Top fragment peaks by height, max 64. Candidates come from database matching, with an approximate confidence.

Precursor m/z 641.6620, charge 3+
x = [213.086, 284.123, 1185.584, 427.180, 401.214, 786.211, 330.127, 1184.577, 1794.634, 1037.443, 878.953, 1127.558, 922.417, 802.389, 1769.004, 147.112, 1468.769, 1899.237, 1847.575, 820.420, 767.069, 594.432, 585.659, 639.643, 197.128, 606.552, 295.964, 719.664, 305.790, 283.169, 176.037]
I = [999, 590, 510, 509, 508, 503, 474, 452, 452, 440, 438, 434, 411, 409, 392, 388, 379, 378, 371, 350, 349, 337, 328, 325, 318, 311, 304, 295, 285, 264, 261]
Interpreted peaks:
y(1): 147.112
y(8): 802.389
y(11): 1127.558
y(12): 1184.577
y(16)(2+): 820.420
b(3): 284.123
internal DVD: 330.127
internal PDVD: 427.180
y(12) isotope: 1185.584
Call: APDVDIKGPEVDIEGPSGK
Reliability: 0.90
Close rivals: nothing close
Formula: C83H135N21O31; Error: +0.5 ppm; Bond coverage: 5 of 18; Source protein: AHNAK nucleoprotein (AHNAK, A0A671VWS5); Organism: Sparus aurata; Precursor neutral mass: 1921.964 Da; Order taken from the database: A1-D3, V4-K7, P9-V11, D12-G18

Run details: The sample analysed here came from Sparus aurata. Digest: trypsin. Acquisition was done on Q Exactive.